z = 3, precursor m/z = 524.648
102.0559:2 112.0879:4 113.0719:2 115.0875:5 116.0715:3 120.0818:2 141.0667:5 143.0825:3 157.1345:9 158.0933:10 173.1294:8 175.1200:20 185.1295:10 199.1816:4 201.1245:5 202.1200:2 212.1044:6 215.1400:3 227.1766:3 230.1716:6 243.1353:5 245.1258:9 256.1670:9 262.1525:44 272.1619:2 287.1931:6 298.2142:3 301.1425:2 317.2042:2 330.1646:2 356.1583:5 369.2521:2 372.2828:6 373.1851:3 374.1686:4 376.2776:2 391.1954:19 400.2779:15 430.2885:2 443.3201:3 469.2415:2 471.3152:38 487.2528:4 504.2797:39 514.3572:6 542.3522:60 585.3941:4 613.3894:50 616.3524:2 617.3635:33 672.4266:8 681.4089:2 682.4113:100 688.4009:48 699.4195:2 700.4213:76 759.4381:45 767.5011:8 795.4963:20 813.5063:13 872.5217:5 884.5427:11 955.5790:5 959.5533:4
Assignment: (+229.16)-GIAAASLAAILESR (0.99)
PTMs: a TMT 6/10/11-plex tag on the N-terminus | Intensity explained: 94% | Bond coverage: 13 of 13 | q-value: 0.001 | Source protein: CTP synthase (pyrG, Q0KCE5) | Protein's organism: Cupriavidus necator | Neutral mass: 1570.922 Da
Annotation: b6-18 682.4113, b6 700.4213, b4 542.3522, b5 613.3894, y6 688.4009, y7 759.4381, y2 262.1525, y4 504.2797, b3 471.3152, y5 617.3635, y1 175.1200, b7-18 795.4963, y3 391.1954, b2 400.2779, b7 813.5063, b8 884.5427, int IA 185.1295, y1-17 158.0933, y2-17 245.1258, int IA-28 157.1345, int IAA 256.1670, a6 672.4266, int SL-28 173.1294, b1 287.1931, a2 372.2828, a4 514.3572, whole tag 230.1716, y8 872.5217, b9 955.5790, int LE 243.1353, int AA-28 115.0875, int SL 201.1245, y9 959.5533, y4-17 487.2528, y3-17 374.1686, int IL-28 199.1816, a5 585.3941, immonium R-17 112.0879, int IL 227.1766, int AA 143.0825, int LE-28 215.1400, int AIL 298.2142, y3-18 373.1851, a3 443.3201, int ASL 272.1619, immonium E 102.0559, int LES 330.1646, int LAAI 369.2521

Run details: Taxonomy: Cupriavidus necator H16. Recorded for this sample: strain: H16; material: cells. Enzyme used for proteolysis: trypsin. MS used: Q Exactive. Note that fragments of known charge are reported as if singly charged.